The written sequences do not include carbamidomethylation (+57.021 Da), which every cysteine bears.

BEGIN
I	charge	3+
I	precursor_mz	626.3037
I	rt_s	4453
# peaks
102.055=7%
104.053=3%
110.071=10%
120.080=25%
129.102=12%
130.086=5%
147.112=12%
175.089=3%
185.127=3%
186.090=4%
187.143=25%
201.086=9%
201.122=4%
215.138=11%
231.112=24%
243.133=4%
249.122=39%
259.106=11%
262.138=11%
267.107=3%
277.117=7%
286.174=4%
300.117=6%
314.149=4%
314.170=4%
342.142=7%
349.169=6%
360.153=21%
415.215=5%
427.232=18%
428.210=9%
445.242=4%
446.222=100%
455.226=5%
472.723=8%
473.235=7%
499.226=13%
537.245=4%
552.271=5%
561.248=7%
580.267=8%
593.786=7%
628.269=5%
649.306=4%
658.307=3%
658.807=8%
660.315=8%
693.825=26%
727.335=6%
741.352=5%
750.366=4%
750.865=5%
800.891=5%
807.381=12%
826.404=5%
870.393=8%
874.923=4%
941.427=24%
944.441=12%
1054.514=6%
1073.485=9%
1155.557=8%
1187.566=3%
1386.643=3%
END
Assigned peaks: 102.055 = a1; 110.071 = H immonium; 120.080 = F immonium; 129.102 = y1-H2O; 130.086 = y1-NH3; 147.112 = y1; 175.089 = y3(2+); 185.127 = internal LA; 187.143 = internal TL-CO; 201.086 = internal AE; 215.138 = internal TL; 243.133 = internal EI; 249.122 = a2; 259.106 = b2-H2O; 262.138 = y2; 267.107 = internal EH; 277.117 = b2; 286.174 = internal TLA; 300.117 = internal DPS; 314.170 = internal LAE; 349.169 = y3; 360.153 = b3-H2O; 415.215 = internal TLAE; 428.210 = y4-H2O; 446.222 = y4; 472.723 = y8(2+); 473.235 = b4-H2O; 499.226 = internal HFVD; 537.245 = y9(2+); 561.248 = y5; 593.786 = y10(2+); 649.306 = y11-H2O(2+); 658.307 = y11(2+); 660.315 = y6; 693.825 = y12(2+); 750.366 = y13(2+); 750.865 = y13(2+) isotope; 800.891 = y14(2+); 807.381 = y7; 944.441 = y8; 1073.485 = y9; 1386.643 = y12
What it could be: {"EFTLAEIEHFVDPSDK": "99%"}
Modified residues: none; Elemental formula: C85H125N19O29; Calculated monoisotopic mass: 1875.8891 Da; Precursor mass error: +0.1 ppm; Matched intensity: 75%; Bonds covered: 14 of 15; Source protein: Glycine--tRNA ligase (LOC116287542, A0A6P8H396)

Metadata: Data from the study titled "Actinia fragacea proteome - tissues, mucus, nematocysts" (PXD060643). The sample comes from Actinia fragacea. Experimental condition: extract: SDT buffer protein extract, trypsin digest. Cleaved with trypsin. Run on Q Exactive HF.